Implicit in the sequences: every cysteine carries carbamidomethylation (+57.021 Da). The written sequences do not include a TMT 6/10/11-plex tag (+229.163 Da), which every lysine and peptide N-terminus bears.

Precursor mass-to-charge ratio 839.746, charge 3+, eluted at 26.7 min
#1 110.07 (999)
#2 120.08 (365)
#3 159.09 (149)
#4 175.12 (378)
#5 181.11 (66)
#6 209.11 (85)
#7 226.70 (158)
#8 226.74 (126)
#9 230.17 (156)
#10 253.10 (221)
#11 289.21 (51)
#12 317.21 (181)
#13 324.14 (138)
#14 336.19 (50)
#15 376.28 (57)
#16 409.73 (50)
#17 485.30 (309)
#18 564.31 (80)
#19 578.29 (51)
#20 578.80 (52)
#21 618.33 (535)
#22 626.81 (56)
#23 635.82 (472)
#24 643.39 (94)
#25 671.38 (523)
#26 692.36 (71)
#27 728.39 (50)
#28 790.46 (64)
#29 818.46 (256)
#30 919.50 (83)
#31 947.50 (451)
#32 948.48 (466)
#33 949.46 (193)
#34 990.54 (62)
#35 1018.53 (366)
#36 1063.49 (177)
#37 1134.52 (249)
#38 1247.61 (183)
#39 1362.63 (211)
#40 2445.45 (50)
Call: SPAWFEAHDLADSQDGASIDR
Probability: 99%
Monoisotopic mass: 2516.1771 Da
Peptide ends: one end was not made by the enzyme
Marked peaks:
ion	m/z
Imm-H	110.07
y6	618.33
b4	671.38
b9++	635.82
b6	947.50
y1	175.12
b7	1018.53
Imm-F	120.08
b3	485.30
b5	818.46
y11	1134.52
internal HD	253.10
y13	1362.63
y12	1247.61
b1	317.21
y10	1063.49
cleaved tag	230.17
Imm-W	159.09
internal AHD	324.14
a4	643.39
internal AH	209.11
a6	919.50
b10++	692.36
internal AH-CO	181.11
a5	790.46
a7	990.54
b9-H2O++	626.81
a1	289.21

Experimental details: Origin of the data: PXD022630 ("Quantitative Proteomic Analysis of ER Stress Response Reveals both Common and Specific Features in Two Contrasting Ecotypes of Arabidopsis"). Sample source (organism): Arabidopsis thaliana. Experimental condition: material: whole seedlings. Proteins were subjected to digestion with trypsin. Tandem mass spectra were obtained on Q Exactive by means of HCD fragmentation.